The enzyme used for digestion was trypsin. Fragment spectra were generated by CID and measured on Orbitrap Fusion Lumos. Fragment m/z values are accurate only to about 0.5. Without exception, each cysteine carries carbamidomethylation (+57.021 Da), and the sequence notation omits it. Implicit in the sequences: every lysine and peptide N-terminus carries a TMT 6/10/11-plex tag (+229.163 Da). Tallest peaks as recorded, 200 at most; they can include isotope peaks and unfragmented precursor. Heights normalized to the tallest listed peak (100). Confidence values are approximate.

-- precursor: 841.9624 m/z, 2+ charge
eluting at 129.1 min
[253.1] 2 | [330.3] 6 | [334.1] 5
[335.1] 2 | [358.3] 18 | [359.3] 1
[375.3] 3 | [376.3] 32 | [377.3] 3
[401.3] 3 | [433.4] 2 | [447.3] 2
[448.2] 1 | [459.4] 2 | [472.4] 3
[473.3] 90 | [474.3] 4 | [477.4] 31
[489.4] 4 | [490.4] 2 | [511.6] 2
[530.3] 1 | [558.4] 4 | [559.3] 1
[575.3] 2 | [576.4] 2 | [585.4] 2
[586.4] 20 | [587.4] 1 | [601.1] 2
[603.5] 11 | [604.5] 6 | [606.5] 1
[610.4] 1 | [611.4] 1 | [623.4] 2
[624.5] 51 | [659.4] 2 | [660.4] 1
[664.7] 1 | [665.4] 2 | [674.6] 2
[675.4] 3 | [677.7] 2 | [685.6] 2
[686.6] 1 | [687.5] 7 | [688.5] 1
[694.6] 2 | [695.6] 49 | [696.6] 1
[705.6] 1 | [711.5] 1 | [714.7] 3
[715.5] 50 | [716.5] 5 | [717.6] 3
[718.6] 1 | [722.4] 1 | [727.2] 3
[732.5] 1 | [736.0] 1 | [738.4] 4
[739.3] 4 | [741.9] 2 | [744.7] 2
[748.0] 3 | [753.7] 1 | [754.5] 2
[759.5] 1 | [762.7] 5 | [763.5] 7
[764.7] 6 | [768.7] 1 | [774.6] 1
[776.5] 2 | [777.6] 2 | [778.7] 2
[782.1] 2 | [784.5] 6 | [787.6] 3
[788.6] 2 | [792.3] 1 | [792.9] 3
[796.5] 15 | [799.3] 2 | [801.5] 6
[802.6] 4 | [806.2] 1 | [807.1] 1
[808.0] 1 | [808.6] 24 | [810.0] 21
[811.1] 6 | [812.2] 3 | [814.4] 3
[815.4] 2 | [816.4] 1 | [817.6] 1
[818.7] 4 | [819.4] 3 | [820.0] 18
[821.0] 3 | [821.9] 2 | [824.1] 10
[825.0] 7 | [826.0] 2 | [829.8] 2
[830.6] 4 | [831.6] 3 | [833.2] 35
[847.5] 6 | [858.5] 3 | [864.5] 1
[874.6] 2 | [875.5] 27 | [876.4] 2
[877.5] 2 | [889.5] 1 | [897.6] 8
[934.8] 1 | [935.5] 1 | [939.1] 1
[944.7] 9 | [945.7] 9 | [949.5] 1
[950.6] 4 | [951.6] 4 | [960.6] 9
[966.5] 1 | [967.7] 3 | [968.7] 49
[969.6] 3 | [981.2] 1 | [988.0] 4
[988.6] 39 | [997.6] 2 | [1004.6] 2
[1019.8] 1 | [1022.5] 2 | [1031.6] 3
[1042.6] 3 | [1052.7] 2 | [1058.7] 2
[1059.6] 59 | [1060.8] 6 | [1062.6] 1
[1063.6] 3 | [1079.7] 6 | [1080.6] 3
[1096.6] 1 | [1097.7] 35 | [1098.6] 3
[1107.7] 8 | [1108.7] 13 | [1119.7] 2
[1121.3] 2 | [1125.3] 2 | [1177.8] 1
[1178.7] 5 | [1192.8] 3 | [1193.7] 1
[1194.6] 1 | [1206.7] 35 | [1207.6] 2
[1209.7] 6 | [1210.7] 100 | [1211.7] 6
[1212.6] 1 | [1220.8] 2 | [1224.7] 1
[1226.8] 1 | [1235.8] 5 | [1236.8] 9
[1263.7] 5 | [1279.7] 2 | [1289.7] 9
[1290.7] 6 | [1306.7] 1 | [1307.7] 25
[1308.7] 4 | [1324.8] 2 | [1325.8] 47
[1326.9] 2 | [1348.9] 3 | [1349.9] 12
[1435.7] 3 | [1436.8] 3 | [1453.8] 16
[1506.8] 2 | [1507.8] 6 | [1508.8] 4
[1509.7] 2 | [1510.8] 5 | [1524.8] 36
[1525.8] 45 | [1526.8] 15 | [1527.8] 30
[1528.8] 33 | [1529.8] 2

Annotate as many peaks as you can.
376.3 [y_1] | 477.4 [y_2] | 624.5 [y_3] | 695.6 [y_4] | 808.6 [y_5] | 968.7 [y_6] | 1097.7 [y_7] | 1210.7 [y_8] | 1325.8 [y_9] | 358.3 [b_1] | 473.3 [b_2] | 586.4 [b_3] | 715.5 [b_4] | 875.5 [b_5] | 988.6 [b_6] | 1059.6 [b_7] | 1206.7 [b_8] | 1307.7 [b_9] | 950.6 [y_6-H2O] | 951.6 [y_6-NH3] | 1079.7 [y_7-H2O] | 1192.8 [y_8-H2O] | 858.5 [b_5-NH3] | 1042.6 [b_7-NH3] | 1289.7 [b_9-H2O] | 330.3 [a_1] | 558.4 [a_3] | 687.5 [a_4] | 847.5 [a_5] | 960.6 [a_6] | 1031.6 [a_7] | 1178.7 [a_8] | 833.2 [parent-H2O^2] | 359.3 [b_1 M+1] | 377.3 [y_1 M+1] | 474.3 [b_2 M+1] | 587.4 [b_3 M+1] | 696.6 [y_4 M+1] | 716.5 [b_4 M+1] | 876.4 [b_5 M+1] | 969.6 [y_6 M+1] | 1060.8 [b_7 M+1] | 1098.6 [y_7 M+1] | 1193.7 [y_8-H2O M+1] | 1207.6 [b_8 M+1] | 1211.7 [y_8 M+1] | 1326.9 [y_9 M+1]

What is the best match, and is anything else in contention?
QDLECLAFTK
Confidence: near certain
Not ruled out: none found

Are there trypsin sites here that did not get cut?
No.

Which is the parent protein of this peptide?
HAUS augmin-like complex subunit 6 (HAUS6, Q7Z4H7), residues 695 to 704.